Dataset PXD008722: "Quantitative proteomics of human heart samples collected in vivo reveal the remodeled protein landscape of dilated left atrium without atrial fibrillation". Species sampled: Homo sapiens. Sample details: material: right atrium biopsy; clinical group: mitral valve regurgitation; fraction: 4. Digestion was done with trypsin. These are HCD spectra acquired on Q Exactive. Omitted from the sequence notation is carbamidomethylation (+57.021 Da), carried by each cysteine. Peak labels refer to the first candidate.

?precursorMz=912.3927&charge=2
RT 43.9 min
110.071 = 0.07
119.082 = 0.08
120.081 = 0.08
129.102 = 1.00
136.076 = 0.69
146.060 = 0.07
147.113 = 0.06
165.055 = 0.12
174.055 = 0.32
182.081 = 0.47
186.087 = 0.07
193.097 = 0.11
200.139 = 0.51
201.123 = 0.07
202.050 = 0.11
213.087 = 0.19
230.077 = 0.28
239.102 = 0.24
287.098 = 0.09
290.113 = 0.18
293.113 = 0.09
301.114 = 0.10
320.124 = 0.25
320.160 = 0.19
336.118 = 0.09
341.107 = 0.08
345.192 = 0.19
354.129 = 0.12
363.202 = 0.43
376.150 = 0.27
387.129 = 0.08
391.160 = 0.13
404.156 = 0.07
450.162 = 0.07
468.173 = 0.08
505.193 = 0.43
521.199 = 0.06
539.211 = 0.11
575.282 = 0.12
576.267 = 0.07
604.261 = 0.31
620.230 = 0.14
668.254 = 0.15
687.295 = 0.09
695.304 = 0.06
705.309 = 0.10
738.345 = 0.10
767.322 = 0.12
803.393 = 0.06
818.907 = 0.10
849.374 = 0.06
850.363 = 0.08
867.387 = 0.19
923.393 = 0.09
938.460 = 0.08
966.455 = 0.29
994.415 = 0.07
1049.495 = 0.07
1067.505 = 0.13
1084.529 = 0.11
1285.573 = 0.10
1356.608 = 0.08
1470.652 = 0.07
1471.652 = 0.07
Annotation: 182.08 y1 +Y; 239.10 y2 +G; 354.13 y3 +D; 468.17 y4 +N; 539.21 y5 +A; 200.14 b2 +AK; 363.20 b3 +Y; 575.28 b5 +PD; 738.35 b6 +Y; 867.39 b7 +E; 966.46 b8 +V; 1067.51 b9 +T; 1285.57 b10 +W[Dioxidation]; 1356.61 b11 +A; 1470.65 b12 +N; 336.12 y3-H2O; 450.16 y4-H2O; 521.20 y5-H2O; 345.19 b3-H2O; 849.37 b7-H2O; 850.36 b7-NH3; 1049.50 b9-H2O; 938.46 a8; 186.09 internal AN; 201.12 internal VT; 213.09 internal PD; 230.08 internal ND; 287.10 internal NDG; 290.11 internal W[Dioxidation]A; 293.11 internal YE; 301.11 internal AND; 320.12 internal TW[Dioxidation]; 376.15 internal YPD; 391.16 internal TW[Dioxidation]A; 404.16 internal W[Dioxidation]AN; 505.19 internal PDYE; 604.26 internal PDYEV; 705.31 internal PDYEVT; 136.08 Imm-Y; 1471.65 b12 13C
Possible identities:
- AKYPDYEVTW[Dioxidation]ANDGY | 0.90
Mods: dioxidation on W10
Formula: C83H110N18O29
Calculated mass: 1822.7686 Da
Precursor error: +1.2 ppm
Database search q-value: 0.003
Species: Homo sapiens